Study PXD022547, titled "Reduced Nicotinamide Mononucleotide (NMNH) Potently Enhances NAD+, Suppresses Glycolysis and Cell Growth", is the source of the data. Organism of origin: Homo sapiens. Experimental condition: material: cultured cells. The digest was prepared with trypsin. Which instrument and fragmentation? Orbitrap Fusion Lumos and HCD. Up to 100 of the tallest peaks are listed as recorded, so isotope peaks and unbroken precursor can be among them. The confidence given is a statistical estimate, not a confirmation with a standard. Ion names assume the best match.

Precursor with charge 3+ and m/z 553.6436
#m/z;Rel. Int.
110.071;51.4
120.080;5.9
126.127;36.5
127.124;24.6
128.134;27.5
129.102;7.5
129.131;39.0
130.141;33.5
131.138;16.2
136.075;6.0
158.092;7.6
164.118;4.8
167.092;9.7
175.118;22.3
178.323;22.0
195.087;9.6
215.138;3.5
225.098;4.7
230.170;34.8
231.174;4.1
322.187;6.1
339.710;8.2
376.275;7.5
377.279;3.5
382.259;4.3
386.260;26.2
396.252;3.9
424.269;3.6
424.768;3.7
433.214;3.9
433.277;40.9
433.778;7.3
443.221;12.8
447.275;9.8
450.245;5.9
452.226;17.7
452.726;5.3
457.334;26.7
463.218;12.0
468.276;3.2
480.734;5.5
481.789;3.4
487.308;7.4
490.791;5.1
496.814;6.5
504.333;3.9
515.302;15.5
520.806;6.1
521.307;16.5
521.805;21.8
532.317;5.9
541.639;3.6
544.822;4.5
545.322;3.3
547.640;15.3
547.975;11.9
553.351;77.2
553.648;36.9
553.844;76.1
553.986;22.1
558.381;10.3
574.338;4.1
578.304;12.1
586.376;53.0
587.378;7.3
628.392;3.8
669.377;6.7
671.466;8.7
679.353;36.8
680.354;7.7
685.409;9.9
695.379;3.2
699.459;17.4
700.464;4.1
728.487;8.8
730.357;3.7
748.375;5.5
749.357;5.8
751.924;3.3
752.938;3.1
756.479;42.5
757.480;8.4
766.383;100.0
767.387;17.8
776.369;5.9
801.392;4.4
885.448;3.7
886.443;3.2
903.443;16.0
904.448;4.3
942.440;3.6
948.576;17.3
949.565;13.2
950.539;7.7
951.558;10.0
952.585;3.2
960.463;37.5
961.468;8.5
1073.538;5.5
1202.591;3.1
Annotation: 175.118 is y1; 322.187 is y2; 450.245 is y3; 578.304 is y4; 679.353 is y5; 766.383 is y6; 903.443 is y7; 452.226 is y7^2; 960.463 is y8; 480.734 is y8^2; 1073.538 is y9; 1202.591 is y10; 457.334 is b2; 586.376 is b3; 699.459 is b4; 756.479 is b5; 447.275 is b6^2; 490.791 is b7^2; 669.377 is b10^2; 158.092 is y1-17; 433.214 is y3-17; 748.375 is y6-18; 749.357 is y6-17; 443.221 is y7-18^2; 481.789 is b7-18^2; 558.381 is a3; 671.466 is a4; 728.487 is a5; 547.640 is prec-18^3; 553.648 is prec^3; 167.092 is int(GH-28); 195.087 is int(GH); 225.098 is int(HS); 487.308 is int(K(tmt)E); 110.071 is H immonium; 120.080 is F immonium; 230.170 is cleaved tag; 126.127 is reporter ion; 127.124 is reporter ion; 128.134 is reporter ion; 129.131 is reporter ion; 130.141 is reporter ion; 131.138 is reporter ion; 231.174 is cleaved tag isotope; 452.726 is y7^2 isotope; 547.975 is prec-18^3 isotope; 553.986 is prec^3 isotope; 587.378 is b3 isotope; 680.354 is y5 isotope; 700.464 is b4 isotope; 757.480 is b5 isotope; 767.387 is y6 isotope; 904.448 is y7 isotope; 961.468 is y8 isotope
Sequence: VK(tmt)ELGHSTQQFR, very high
Molecular formula: C70[13C]4H120N21[15N]O21
Monoisotopic mass: 1657.9103 Da
Intensity explained: 65%
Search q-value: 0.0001
Protein: Breast cancer anti-estrogen resistance protein 1 (BCAR1, P56945)
Location: 850-861
Organism: Homo sapiens
Neutral mass: 1657.909 Da
Order not fixed by the main ion series: V1-K2